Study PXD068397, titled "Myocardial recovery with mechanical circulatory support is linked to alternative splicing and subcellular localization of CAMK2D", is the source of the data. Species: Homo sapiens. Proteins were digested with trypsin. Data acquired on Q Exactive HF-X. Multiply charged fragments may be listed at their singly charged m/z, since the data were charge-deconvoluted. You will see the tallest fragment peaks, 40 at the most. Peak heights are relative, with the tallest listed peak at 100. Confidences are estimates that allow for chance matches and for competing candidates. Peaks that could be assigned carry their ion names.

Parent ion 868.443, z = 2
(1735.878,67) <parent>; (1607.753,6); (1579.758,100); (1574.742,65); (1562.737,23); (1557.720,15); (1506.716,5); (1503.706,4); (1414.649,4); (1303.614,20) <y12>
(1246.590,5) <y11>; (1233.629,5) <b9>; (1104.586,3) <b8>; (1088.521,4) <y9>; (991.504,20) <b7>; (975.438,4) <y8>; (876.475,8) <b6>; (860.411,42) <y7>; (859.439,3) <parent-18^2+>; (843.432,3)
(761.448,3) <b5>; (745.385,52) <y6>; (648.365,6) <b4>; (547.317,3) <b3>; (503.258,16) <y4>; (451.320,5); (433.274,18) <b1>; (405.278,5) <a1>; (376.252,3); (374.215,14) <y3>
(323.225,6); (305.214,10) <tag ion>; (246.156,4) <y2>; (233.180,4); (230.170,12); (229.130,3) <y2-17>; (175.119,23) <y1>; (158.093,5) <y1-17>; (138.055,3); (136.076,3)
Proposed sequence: (+304.21)-QGGTLDDLEEQAR (firm, 99%)
Modified residues: a TMTpro tag on the N-terminus; Chemical formula: C65[13C]7H119N19[15N]2O28; Calculated monoisotopic mass: 1734.8709 Da; Share of listed intensity explained: 57%; Bond coverage: 12 of 12; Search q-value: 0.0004; From protein: Inhibitor of nuclear factor kappa-B kinase subunit beta (IKBKB, O14920); Taxon: Homo sapiens